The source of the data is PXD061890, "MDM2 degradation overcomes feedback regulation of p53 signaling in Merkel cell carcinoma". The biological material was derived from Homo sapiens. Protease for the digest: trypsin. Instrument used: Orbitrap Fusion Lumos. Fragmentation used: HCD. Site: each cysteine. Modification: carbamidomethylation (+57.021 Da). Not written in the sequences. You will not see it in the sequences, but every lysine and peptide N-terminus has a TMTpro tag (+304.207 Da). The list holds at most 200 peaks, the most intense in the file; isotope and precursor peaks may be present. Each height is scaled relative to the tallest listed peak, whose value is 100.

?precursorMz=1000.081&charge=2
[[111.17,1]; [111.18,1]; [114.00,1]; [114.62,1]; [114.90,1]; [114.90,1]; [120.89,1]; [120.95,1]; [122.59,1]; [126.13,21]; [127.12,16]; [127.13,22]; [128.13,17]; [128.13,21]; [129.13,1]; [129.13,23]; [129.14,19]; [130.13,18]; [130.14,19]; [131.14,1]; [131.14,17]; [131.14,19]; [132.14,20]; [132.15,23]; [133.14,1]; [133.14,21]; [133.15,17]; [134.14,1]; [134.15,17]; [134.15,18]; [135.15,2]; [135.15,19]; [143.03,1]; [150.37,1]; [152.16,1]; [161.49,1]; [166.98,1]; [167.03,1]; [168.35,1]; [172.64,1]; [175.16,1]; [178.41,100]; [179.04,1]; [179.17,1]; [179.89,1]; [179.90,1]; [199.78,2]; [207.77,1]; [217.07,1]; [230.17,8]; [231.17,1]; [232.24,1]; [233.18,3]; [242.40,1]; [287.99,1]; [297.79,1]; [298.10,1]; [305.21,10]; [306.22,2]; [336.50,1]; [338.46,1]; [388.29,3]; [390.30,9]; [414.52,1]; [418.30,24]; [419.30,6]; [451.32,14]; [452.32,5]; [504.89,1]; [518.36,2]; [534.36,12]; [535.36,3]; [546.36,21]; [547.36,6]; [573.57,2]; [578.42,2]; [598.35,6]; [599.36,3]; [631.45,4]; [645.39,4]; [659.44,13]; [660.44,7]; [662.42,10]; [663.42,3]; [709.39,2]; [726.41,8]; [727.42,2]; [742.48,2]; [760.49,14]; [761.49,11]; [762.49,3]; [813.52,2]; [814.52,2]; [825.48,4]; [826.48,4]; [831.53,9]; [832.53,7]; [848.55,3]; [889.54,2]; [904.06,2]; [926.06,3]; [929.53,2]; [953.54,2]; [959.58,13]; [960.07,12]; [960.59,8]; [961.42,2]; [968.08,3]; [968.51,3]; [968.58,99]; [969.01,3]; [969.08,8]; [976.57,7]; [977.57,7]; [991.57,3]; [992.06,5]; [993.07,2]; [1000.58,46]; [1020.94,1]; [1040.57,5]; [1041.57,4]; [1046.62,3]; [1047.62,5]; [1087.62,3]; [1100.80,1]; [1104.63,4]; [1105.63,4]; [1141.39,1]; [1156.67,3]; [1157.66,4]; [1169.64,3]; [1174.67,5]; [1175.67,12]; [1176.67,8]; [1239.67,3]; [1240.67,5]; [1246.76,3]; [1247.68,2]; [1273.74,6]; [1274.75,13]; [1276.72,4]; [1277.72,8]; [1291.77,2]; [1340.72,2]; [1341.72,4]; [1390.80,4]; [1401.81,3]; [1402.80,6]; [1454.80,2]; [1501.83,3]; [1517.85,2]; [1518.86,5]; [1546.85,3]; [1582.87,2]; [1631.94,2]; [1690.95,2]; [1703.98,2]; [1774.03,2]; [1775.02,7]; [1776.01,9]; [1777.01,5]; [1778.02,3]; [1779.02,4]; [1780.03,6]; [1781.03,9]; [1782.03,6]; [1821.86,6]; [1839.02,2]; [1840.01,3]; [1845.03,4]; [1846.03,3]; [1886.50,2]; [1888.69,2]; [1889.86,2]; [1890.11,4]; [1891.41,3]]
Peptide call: LQLTAQSQVQM[Oxidation]K
Certainty: 99%
Formula: C74[13C]14H153N19[15N]4O26S
Intensity explained: 57%
Protein match: Menin (MEN1, O00255)
Taxon: Homo sapiens
Measured neutral mass: 1998.147 Da
Residues the ladder does not order: none
Peak labels: reporter (126.13) | reporter (127.12) | reporter (127.13) | reporter (128.13) | reporter (128.13) | reporter (129.13) | reporter (129.13) | reporter (129.14) | reporter (130.13) | reporter (130.14) | reporter (131.14) | reporter (131.14) | reporter (131.14) | reporter (132.14) | reporter (132.15) | reporter (133.14) | reporter (133.14) | reporter (133.15) | reporter (134.14) | reporter (134.15) | reporter (134.15) | reporter (135.15) | reporter (135.15) | tag ion (305.21) | tag ion isotope (306.22) | a1 (390.30) | b1 (418.30) | b1 isotope (419.30) | y1 (451.32) | y1 isotope (452.32) | a2 (518.36) | y2-CH4SO (534.36) | y2-CH4SO isotope (535.36) | b2 (546.36) | b2 isotope (547.36) | y2 (598.35) | y2 isotope (599.36) | a3 (631.45) | b3 (659.44) | b3 isotope (660.44) | y3-CH4SO (662.42) | y3-CH4SO isotope (663.42) | y3-NH3 (709.39) | y3 (726.41) | y3 isotope (727.42) | b4-H2O (742.48) | b4 (760.49) | y4-CH4SO (761.49) | y4-CH4SO isotope (762.49) | b5-H2O (813.52) | b5-H2O isotope (814.52) | y4 (825.48) | y4 isotope (826.48) | b5 (831.53) | b5 isotope (832.53) | y5-CH4SO (889.54) | y5 (953.54) | b6 (959.58) | b6 isotope (960.59) | p-CH4SO++ (968.08) | y6-CH4SO (976.57) | y6-CH4SO isotope (977.57) | p-NH3++ (991.57) | y6 (1040.57) | y6 isotope (1041.57) | b7 (1046.62) | y7-CH4SO (1104.63) | y7-CH4SO isotope (1105.63) | b8-H2O (1156.67) | b8 (1174.67) | y8-CH4SO (1175.67) | y8-CH4SO isotope (1176.67) | y8 (1239.67) | b9 (1273.74) | y9-CH4SO (1276.72) | y9 (1340.72) | b10 (1401.81) | y11-CH4SO (1517.85)